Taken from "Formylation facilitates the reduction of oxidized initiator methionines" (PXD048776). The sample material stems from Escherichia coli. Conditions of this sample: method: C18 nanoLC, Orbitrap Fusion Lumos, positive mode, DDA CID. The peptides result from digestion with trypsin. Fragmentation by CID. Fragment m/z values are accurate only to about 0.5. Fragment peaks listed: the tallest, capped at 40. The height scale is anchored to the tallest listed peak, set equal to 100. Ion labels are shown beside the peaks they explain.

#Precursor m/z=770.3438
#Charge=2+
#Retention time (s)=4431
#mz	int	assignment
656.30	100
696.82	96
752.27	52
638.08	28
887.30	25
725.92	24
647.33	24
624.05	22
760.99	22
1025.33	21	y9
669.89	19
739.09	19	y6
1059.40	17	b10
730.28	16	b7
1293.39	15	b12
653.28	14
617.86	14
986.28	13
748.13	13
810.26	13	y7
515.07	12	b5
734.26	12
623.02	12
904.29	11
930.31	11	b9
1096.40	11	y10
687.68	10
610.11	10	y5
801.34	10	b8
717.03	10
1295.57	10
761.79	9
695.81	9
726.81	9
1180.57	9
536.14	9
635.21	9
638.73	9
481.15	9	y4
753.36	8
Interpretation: SQDLASQAEESFVE
How sure: 99%
Chemical formula: C64H98N16O28; Theoretical neutral mass: 1538.6736 Da; Mass error: -0.4 ppm; Explained intensity: 21%; Bond coverage: 7 of 13; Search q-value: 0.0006; Observed mass: 1538.673 Da; Cleavage: one end was not made by the enzyme; Order not shown by the fragments: S1-L4, S6-Q7, S11-F12, V13-E14